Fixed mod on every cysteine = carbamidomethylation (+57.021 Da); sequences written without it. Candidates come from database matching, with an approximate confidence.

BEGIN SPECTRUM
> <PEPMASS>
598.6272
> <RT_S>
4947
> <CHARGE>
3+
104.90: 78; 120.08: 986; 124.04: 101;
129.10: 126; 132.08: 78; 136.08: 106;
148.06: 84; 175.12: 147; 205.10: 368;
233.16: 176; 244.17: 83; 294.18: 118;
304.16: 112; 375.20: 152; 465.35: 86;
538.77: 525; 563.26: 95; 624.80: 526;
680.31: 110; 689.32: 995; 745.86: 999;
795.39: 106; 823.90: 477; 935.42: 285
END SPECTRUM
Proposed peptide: FGVIEGDLETSRDAER
P(correct): 99%
Other candidates: -
Calculated mass: 1792.8592 Da; Mass error: +0.3 ppm; Matched intensity: 80%; Backbone bonds with an ion: 9 of 15; From protein: Hydrogenase accessory protein HypB (hypB, B9L932); Measured neutral mass: 1792.860 Da
Peak labels:
| m/z | ion |
|---|---|
| 120.08 | imm. F |
| 175.12 | y1 |
| 205.10 | b2 |
| 304.16 | b3 |
| 375.20 | y3 |
| 538.77 | y9++ |
| 624.80 | y11++ |
| 680.31 | y12-H2O++ |
| 689.32 | y12++ |
| 745.86 | b14++ |
| 795.39 | y14++ |
| 823.90 | y15++ |

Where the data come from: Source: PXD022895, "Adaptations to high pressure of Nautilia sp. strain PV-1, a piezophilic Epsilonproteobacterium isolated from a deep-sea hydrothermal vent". The biological source of the sample is Nautilia sp. PV-1. Experimental condition: strain: PV-1; material: cells; genome: NZ_CP026530. The sample was digested using trypsin. Instrument for these spectra: Q Exactive HF.